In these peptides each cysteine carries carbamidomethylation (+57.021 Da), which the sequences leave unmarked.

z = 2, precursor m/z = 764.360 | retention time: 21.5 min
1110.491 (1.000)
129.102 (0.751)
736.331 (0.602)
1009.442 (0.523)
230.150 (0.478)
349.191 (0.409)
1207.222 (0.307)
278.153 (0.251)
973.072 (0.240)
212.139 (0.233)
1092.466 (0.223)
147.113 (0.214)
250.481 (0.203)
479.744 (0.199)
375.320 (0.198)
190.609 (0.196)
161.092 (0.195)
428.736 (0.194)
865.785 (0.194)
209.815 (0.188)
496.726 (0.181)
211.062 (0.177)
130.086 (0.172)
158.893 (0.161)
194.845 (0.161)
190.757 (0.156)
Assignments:
147.113: y1
278.153: y2
349.191: y3
736.331: y7
1009.442: y9
1110.491: y10
129.102: y1-H2O
130.086: y1-NH3
161.092: a2
212.139: internal-TK-H2O
230.150: internal-TK
Assignment: STTKTSWGTNDAMK (prob. 90%)
Modifications: none
Formula: C63H102N18O24S
Share of listed intensity explained: 62%
Cleavages seen: 6 of 13
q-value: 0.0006
Species: Flavobacterium johnsoniae

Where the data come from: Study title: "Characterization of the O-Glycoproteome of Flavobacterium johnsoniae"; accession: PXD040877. The sample analysed here came from Flavobacterium johnsoniae UW101. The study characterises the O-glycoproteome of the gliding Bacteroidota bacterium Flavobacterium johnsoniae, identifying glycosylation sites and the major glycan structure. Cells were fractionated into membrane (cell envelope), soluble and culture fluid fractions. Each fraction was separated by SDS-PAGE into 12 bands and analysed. Sample details: strain: UW101; extract: SDS-PAGE gel bands, trypsin digest. Proteolysis was carried out with trypsin. Data acquired on Orbitrap Fusion Lumos.